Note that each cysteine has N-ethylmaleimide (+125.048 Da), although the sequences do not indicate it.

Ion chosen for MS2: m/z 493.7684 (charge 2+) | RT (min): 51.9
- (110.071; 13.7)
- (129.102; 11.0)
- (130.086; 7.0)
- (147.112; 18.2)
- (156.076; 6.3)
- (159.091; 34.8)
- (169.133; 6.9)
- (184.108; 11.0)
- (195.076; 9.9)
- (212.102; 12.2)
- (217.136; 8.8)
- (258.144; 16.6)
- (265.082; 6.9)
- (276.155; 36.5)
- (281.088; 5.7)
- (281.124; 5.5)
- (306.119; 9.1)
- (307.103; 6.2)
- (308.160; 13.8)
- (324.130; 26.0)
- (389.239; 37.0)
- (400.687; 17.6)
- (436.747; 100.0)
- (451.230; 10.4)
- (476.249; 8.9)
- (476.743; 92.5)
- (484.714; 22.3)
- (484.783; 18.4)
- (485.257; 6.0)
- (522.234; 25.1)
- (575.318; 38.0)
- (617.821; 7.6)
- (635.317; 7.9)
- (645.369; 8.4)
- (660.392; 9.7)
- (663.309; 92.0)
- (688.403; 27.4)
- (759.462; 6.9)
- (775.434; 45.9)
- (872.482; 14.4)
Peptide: NPSLWIEK
Chance of being right: 99%
PTMs: none; Elemental formula: C46H71N11O13; Matched intensity: 50%; Bond coverage: 7 of 7; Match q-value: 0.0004; Stretches of unproven order: none
Peak labels:
129.10  y1-H2O+
130.09  y1-NH3+
147.11  y1+
159.09  imm(W)
184.11  a2+
195.08  b2-NH3+
212.10  b2+
258.14  y2-H2O+
276.16  y2+
281.12  b3-H2O+
389.24  y3+
436.75  y7++
485.26  prec-NH3++
575.32  y4+
688.40  y5+
775.43  y6+
872.48  y7+

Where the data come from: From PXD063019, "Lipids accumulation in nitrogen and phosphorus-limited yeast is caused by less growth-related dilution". Species in the dataset: Yarrowia lipolytica and Rhodotorula toruloides. Conditions of this sample: strain: IFO0880; material: cells; method: label-free data-dependent acquisition, Orbitrap Fusion Lumos. Digest: trypsin. Dissociation method: HCD.